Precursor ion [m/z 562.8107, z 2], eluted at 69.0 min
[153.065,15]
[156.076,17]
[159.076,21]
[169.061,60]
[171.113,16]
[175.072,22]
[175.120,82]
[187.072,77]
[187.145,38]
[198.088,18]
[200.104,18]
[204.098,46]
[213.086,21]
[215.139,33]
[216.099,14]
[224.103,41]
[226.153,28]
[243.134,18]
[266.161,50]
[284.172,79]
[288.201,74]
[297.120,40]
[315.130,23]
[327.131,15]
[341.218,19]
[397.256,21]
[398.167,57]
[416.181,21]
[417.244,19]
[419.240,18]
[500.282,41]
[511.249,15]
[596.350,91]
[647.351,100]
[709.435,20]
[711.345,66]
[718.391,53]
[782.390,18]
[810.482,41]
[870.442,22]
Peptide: S[Formyl]AQTIAQLHK - 45%; alternatively [Formyl]-SAQTIAQLHK - 40%
Source protein: Transmembrane and coiled-coil domains protein 2 (Tmcc2, Q80W04); Protein positions: 340-349
Peaks accounted for for the leading candidate: 596.35: y5; 284.17: y2; 187.07: b2; 169.06: b2-H2O; 398.17: b4-H2O; 266.16: y2-H2O; 810.48: y7; 297.12: b3-H2O; 187.15: int(TI-CO); 215.14: int(TI); 315.13: b3; 416.18: b4; 159.08: a2; 397.26: y3; 709.44: y6; 200.10: int(AQ); 511.25: b5-H2O

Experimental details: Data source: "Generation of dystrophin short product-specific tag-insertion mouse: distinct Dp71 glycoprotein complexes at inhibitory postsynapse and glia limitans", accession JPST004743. The specimen is from Mus musculus. Protein cleavage by trypsin. The fragmentation method was HCD, and the measurements were made on Q Exactive.